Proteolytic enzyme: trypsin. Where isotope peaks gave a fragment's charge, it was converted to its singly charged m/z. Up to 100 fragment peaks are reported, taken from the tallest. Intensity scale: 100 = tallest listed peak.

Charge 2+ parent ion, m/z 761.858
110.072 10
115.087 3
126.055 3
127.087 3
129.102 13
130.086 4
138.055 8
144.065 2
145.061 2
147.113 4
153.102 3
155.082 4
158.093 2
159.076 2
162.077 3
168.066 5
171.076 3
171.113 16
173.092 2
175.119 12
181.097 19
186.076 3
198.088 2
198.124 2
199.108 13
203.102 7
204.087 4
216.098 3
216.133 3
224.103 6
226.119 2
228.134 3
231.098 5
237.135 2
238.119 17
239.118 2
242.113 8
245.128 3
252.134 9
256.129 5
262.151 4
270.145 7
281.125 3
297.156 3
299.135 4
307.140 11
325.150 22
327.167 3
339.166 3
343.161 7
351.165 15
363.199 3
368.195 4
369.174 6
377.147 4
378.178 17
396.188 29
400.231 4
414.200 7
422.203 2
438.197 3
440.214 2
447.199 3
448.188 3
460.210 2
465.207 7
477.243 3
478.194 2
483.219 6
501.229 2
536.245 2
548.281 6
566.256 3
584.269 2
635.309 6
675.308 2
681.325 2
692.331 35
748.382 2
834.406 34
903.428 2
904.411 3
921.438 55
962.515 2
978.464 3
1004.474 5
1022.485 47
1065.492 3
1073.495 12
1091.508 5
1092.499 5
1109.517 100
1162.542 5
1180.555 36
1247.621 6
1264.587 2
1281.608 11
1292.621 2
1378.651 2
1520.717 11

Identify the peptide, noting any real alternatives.
SGPTASTSAAGSANTSR - near certain

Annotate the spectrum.
int(GP-CO) at 127.087, b2+ at 145.061, int(GP) at 155.082, y1-NH3+ at 158.093, int(AS) at 159.076, int(PT-CO) at 171.113, int(TA) at 173.092, y1+ at 175.119, int(PT-H2O) at 181.097, int(NT-H2O) at 198.088, int(PT) at 199.108, int(NT) at 216.098, b3-H2O+ at 224.103, int(GPT-H2O) at 238.119, b3+ at 242.113, int(PTA-H2O) at 252.134, int(GPT) at 256.129, y2+ at 262.151, int(PTA) at 270.145, b4-H2O+ at 325.150, int(GPTA) at 327.167, b4+ at 343.161, y3+ at 363.199, b5-H2O+ at 396.188, b5+ at 414.200, y4-NH3+ at 460.210, y4+ at 477.243, b6-H2O+ at 483.219, b6+ at 501.229, y5+ at 548.281, b7-H2O+ at 584.269, y6+ at 635.309, y7-NH3+ at 675.308, y7+ at 692.331, y9+ at 834.406, y10-H2O+ at 903.428, y10-NH3+ at 904.411, y10+ at 921.438, y11-H2O+ at 1004.474, y11+ at 1022.485, y12-H2O+ at 1091.508, y12-NH3+ at 1092.499, y12+ at 1109.517, y13-H2O+ at 1162.542, y13+ at 1180.555, y14+ at 1281.608, y15+ at 1378.651

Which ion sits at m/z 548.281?
m/z 548.281 is assigned as y5+, that is, the last 5 residues (ANTSR), charge 1+.

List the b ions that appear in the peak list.
b2, b3, b4, b5 and b6.